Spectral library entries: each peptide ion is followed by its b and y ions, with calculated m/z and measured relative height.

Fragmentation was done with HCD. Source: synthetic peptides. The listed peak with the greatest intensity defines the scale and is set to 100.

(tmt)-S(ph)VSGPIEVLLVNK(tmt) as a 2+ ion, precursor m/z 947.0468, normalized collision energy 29
<mz>376.276</mz><i>43</i> <y1>;
<mz>397.169</mz><i>53</i> <b1>;
<mz>490.319</mz><i>100</i> <y2>;
<mz>496.237</mz><i>14</i> <b2>;
<mz>583.269</mz><i>12</i> <b3>;
<mz>589.387</mz><i>48</i> <y3>;
<mz>640.290</mz><i>27</i> <b4>;
<mz>702.471</mz><i>44</i> <y4>;
<mz>815.555</mz><i>38</i> <y5>;
<mz>850.427</mz><i>20</i> <b6>;
<mz>914.624</mz><i>34</i> <y6>;
<mz>979.470</mz><i>23</i> <b7>;
<mz>1043.666</mz><i>26</i> <y7>;
<mz>1078.538</mz><i>19</i> <b8>;
<mz>1191.622</mz><i>14</i> <b9>;
<mz>1253.803</mz><i>33</i> <y9>;
<mz>1304.706</mz><i>11</i> <b10>;
<mz>1310.824</mz><i>35</i> <y10>;
<mz>1397.857</mz><i>38</i> <y11>;
<mz>1403.775</mz><i>17</i> <b11>;
<mz>1496.925</mz><i>21</i> <y12>;
<mz>1517.818</mz><i>5</i> <b12>

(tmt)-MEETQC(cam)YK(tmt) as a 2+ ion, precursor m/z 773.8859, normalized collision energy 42
<mz>361.211</mz><i>81</i> <b1>;
<mz>376.276</mz><i>100</i> <y1>;
<mz>490.253</mz><i>96</i> <b2>;
<mz>539.339</mz><i>45</i> <y2>;
<mz>619.296</mz><i>98</i> <b3>;
<mz>699.370</mz><i>58</i> <y3>;
<mz>720.344</mz><i>46</i> <b4>;
<mz>827.428</mz><i>20</i> <y4>;
<mz>848.402</mz><i>40</i> <b5>;
<mz>928.476</mz><i>25</i> <y5>;
<mz>1008.433</mz><i>26</i> <b6>;
<mz>1057.519</mz><i>8</i> <y6>;
<mz>1171.496</mz><i>6</i> <b7>;
<mz>1186.561</mz><i>9</i> <y7>

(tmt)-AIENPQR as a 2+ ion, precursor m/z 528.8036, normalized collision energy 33
<mz>175.119</mz><i>73</i> <y1>;
<mz>301.207</mz><i>20</i> <b1>;
<mz>400.230</mz><i>19</i> <y3>;
<mz>414.291</mz><i>13</i> <b2>;
<mz>514.273</mz><i>50</i> <y4>;
<mz>543.334</mz><i>56</i> <b3>;
<mz>643.316</mz><i>11</i> <y5>;
<mz>657.377</mz><i>100</i> <b4>;
<mz>756.400</mz><i>20</i> <y6>;
<mz>882.488</mz><i>36</i> <b6>

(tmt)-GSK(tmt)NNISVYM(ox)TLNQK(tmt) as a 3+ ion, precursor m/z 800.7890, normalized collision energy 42
<mz>287.192</mz><i>8</i> <b1>;
<mz>366.244</mz><i>3</i> <b3 2+>;
<mz>374.224</mz><i>11</i> <b2>;
<mz>376.276</mz><i>49</i> <y1>;
<mz>423.266</mz><i>13</i> <b4 2+>;
<mz>480.287</mz><i>94</i> <b5 2+>;
<mz>504.334</mz><i>26</i> <y2>;
<mz>536.829</mz><i>52</i> <b6 2+>;
<mz>580.345</mz><i>100</i> <b7 2+>;
<mz>618.377</mz><i>38</i> <y3>;
<mz>629.880</mz><i>32</i> <b8 2+>;
<mz>711.411</mz><i>20</i> <b9 2+>;
<mz>731.461</mz><i>27</i> <y4>;
<mz>832.509</mz><i>13</i> <y5>;
<mz>845.525</mz><i>5</i> <b4>;
<mz>959.567</mz><i>13</i> <b5>;
<mz>1072.651</mz><i>7</i> <b6>;
<mz>1159.684</mz><i>7</i> <b7>;
<mz>1258.752</mz><i>4</i> <b8>

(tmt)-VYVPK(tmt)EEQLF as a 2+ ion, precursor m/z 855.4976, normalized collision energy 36
<mz>166.086</mz><i>3</i> <y1>;
<mz>279.170</mz><i>1</i> <y2>;
<mz>329.239</mz><i>65</i> <b1>;
<mz>492.302</mz><i>100</i> <b2>;
<mz>523.344</mz><i>8</i> <b5 2+>;
<mz>587.865</mz><i>22</i> <b6 2+>;
<mz>591.370</mz><i>76</i> <b3>;
<mz>652.387</mz><i>46</i> <b7 2+>;
<mz>688.423</mz><i>1</i> <b4>;
<mz>716.416</mz><i>70</i> <b8 2+>;
<mz>772.958</mz><i>22</i> <b9 2+>;
<mz>1022.572</mz><i>4</i> <y6>;
<mz>1119.625</mz><i>87</i> <y7>;
<mz>1218.693</mz><i>11</i> <y8>;
<mz>1303.766</mz><i>2</i> <b7>;
<mz>1381.756</mz><i>19</i> <y9>

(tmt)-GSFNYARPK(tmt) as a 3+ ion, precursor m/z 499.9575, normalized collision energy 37
<mz>237.168</mz><i>13</i> <y2 2+>;
<mz>287.192</mz><i>4</i> <b1>;
<mz>315.218</mz><i>3</i> <y3 2+>;
<mz>350.737</mz><i>4</i> <y4 2+>;
<mz>374.224</mz><i>13</i> <b2>;
<mz>376.276</mz><i>21</i> <y1>;
<mz>432.269</mz><i>8</i> <y5 2+>;
<mz>473.328</mz><i>100</i> <y2>;
<mz>489.290</mz><i>3</i> <y6 2+>;
<mz>513.272</mz><i>22</i> <b7 2+>;
<mz>521.292</mz><i>21</i> <b3>;
<mz>561.798</mz><i>3</i> <b8 2+>;
<mz>562.824</mz><i>4</i> <y7 2+>;
<mz>606.340</mz><i>6</i> <y8 2+>;
<mz>629.430</mz><i>1</i> <y3>;
<mz>635.335</mz><i>61</i> <b4>;
<mz>798.398</mz><i>11</i> <b5>;
<mz>863.530</mz><i>1</i> <y5>;
<mz>869.435</mz><i>7</i> <b6>;
<mz>977.573</mz><i>1</i> <y6>

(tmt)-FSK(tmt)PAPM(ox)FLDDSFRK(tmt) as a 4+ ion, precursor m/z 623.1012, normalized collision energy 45
<mz>266.692</mz><i>3</i> <y2 2+>;
<mz>340.226</mz><i>8</i> <y3 2+>;
<mz>376.276</mz><i>64</i> <y1>;
<mz>377.239</mz><i>29</i> <b1>;
<mz>383.742</mz><i>100</i> <y4 2+>;
<mz>411.268</mz><i>61</i> <b3 2+>;
<mz>441.256</mz><i>65</i> <y5 2+>;
<mz>459.794</mz><i>8</i> <b4 2+>;
<mz>464.271</mz><i>27</i> <b2>;
<mz>495.313</mz><i>84</i> <b5 2+>;
<mz>498.769</mz><i>4</i> <y6 2+>;
<mz>532.377</mz><i>2</i> <y2>;
<mz>543.839</mz><i>8</i> <b6 2+>;
<mz>555.311</mz><i>4</i> <y7 2+>;
<mz>617.357</mz><i>6</i> <b7 2+>;
<mz>628.845</mz><i>11</i> <y8 2+>;
<mz>679.445</mz><i>2</i> <y3>;
<mz>690.891</mz><i>1</i> <b8 2+>;
<mz>705.376</mz><i>8</i> <b14 3+>;
<mz>747.433</mz><i>1</i> <b9 2+>;
<mz>766.477</mz><i>17</i> <y4>;
<mz>821.529</mz><i>8</i> <b3>;
<mz>881.504</mz><i>11</i> <y5>;
<mz>918.581</mz><i>1</i> <b4>;
<mz>979.510</mz><i>10</i> <b13 2+>;
<mz>989.618</mz><i>5</i> <b5>;
<mz>996.531</mz><i>5</i> <y6>;
<mz>1013.563</mz><i>2</i> <y13 2+>;
<mz>1057.079</mz><i>5</i> <y14 2+>;
<mz>1109.615</mz><i>5</i> <y7>;
<mz>1256.684</mz><i>4</i> <y8>

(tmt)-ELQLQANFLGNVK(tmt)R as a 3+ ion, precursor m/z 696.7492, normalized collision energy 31
<mz>175.119</mz><i>55</i> <y1>;
<mz>359.213</mz><i>73</i> <b1>;
<mz>401.758</mz><i>9</i> <y5 2+>;
<mz>458.301</mz><i>18</i> <y6 2+>;
<mz>472.297</mz><i>36</i> <b2>;
<mz>531.835</mz><i>27</i> <y7 2+>;
<mz>588.856</mz><i>18</i> <y8 2+>;
<mz>600.355</mz><i>82</i> <b3>;
<mz>624.375</mz><i>36</i> <y9 2+>;
<mz>688.404</mz><i>27</i> <y10 2+>;
<mz>713.440</mz><i>64</i> <b4>;
<mz>744.946</mz><i>45</i> <y11 2+>;
<mz>802.510</mz><i>45</i> <y5>;
<mz>808.975</mz><i>73</i> <y12 2+>;
<mz>841.498</mz><i>36</i> <b5>;
<mz>865.517</mz><i>100</i> <y13 2+>;
<mz>912.535</mz><i>27</i> <b6>;
<mz>915.594</mz><i>27</i> <y6>;
<mz>957.564</mz><i>100</i> <b13 2+>;
<mz>1026.578</mz><i>36</i> <b7>;
<mz>1062.662</mz><i>18</i> <y7>;
<mz>1173.646</mz><i>27</i> <b8>;
<mz>1176.705</mz><i>18</i> <y8>

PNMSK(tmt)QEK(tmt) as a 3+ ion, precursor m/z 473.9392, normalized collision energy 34
<mz>212.103</mz><i>51</i> <b2>;
<mz>343.143</mz><i>8</i> <b3>;
<mz>376.276</mz><i>25</i> <y1>;
<mz>394.220</mz><i>12</i> <b5 2+>;
<mz>458.250</mz><i>5</i> <b6 2+>;
<mz>495.821</mz><i>31</i> <y4 2+>;
<mz>505.318</mz><i>15</i> <y2>;
<mz>539.337</mz><i>78</i> <y5 2+>;
<mz>604.857</mz><i>97</i> <y6 2+>;
<mz>633.377</mz><i>24</i> <y3>;
<mz>661.879</mz><i>100</i> <y7 2+>

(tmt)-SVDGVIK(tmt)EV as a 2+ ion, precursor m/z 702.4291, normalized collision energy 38
<mz>317.202</mz><i>40</i> <b1>;
<mz>416.271</mz><i>21</i> <b2>;
<mz>531.298</mz><i>100</i> <b3>;
<mz>579.368</mz><i>32</i> <b7 2+>;
<mz>588.319</mz><i>17</i> <b4>;
<mz>604.387</mz><i>33</i> <y3>;
<mz>643.890</mz><i>37</i> <b8 2+>;
<mz>687.387</mz><i>43</i> <b5>;
<mz>717.471</mz><i>24</i> <y4>;
<mz>800.472</mz><i>23</i> <b6>;
<mz>816.539</mz><i>3</i> <y5>;
<mz>873.561</mz><i>49</i> <y6>;
<mz>988.588</mz><i>14</i> <y7>;
<mz>1087.656</mz><i>8</i> <y8>